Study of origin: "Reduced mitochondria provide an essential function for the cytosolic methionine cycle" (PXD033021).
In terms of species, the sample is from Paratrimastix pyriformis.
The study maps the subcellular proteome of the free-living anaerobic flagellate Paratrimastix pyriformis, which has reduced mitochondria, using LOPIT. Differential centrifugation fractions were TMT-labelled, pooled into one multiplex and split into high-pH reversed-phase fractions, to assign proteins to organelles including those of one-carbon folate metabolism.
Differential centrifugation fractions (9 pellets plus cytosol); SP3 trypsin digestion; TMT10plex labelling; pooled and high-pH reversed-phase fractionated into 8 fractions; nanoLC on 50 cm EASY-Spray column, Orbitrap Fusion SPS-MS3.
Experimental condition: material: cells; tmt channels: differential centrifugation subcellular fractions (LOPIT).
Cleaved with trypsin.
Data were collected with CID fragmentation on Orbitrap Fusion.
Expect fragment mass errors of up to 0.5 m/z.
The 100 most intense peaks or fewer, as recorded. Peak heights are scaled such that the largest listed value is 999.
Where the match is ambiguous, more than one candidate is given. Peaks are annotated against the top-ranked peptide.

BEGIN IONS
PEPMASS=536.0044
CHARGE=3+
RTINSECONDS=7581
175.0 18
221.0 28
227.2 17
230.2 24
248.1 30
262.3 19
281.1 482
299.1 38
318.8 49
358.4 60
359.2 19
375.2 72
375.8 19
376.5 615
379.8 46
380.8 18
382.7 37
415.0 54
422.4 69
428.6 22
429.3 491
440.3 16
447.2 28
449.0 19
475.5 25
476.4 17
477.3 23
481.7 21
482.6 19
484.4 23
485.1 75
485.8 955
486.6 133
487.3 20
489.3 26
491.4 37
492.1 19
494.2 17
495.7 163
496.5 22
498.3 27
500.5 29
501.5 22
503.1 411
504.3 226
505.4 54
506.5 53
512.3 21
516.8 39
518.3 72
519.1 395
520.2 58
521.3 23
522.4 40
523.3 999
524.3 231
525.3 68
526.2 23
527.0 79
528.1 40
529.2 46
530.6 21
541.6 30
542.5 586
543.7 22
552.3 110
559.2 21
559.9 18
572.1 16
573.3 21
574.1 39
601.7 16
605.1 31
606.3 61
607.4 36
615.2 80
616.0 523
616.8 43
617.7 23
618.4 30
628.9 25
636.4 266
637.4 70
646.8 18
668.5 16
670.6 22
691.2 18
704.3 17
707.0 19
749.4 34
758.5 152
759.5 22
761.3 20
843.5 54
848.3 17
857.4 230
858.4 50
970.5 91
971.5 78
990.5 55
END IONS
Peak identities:
| m/z | ion |
|---|---|
| 429.3 | b6(2+) |
| 485.8 | b7(2+) |
| 523.3 | y2 |
| 524.3 | y2 M+1 |
| 542.5 | b8(2+) |
| 616.0 | b9(2+) |
| 618.4 | y3-18 |
| 636.4 | y3 |
| 637.4 | y3 M+1 |
| 749.4 | y4 |
| 758.5 | b5 |
| 759.5 | b5 M+1 |
| 857.4 | b6 |
| 858.4 | b6 M+1 |
| 970.5 | b7 |
Putative IDs:
#1 [TMT6plex]-LAESQVLLFK[TMT6plex]	99%
Modified residues: a TMT 6/10/11-plex tag on the N-terminus and a TMT 6/10/11-plex tag on K10 | Formula: C70[13C]8H130N14[15N]2O19 | Explained intensity: 48% | Backbone bonds with an ion: 5 of 9 | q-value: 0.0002 | Source protein: Phospholipid-transporting ATPase (PAPYR_2665, A0ABQ8URX3) | Location: 168-177 | Order not fixed by the main ion series: L1-Q5